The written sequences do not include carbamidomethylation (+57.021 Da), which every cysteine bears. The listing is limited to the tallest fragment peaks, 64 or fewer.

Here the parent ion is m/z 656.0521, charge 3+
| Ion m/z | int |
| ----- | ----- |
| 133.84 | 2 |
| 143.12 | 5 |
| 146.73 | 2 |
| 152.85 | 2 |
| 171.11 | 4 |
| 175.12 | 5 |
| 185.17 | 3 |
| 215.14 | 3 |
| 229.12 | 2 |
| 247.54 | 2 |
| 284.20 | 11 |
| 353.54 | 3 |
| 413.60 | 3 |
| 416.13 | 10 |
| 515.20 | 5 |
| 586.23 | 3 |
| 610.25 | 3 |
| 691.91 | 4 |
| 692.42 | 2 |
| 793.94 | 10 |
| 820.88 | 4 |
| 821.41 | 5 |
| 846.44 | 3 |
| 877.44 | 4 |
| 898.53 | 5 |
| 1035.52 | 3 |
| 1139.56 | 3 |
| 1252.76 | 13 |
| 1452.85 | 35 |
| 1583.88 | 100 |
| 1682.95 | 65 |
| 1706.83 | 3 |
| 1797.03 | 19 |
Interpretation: GLLVMAEHAPRPLLPPVR
Confidence: 90%
Close rivals: none found
Precursor error: -0.1 ppm
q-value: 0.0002
Neutral mass: 1965.134 Da
Matched peaks:
143.12 a2
171.11 b2
175.12 y1
284.20 b3
898.53 y16++
1252.76 y11
1452.85 y13
1583.88 y14
1682.95 y15

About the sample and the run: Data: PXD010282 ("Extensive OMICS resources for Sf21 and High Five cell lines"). The study's record names Spodoptera frugiperda and Trichoplusia ni. Conditions of this sample: strain: High Five; material: cells; extract: tryptic peptides, high pH reversed-phase prefractionated; method: MaxQuant Andromeda peak list, HCD FTMS. Enzyme: trypsin. The software merged each recognised isotope cluster into one peak at charge 1.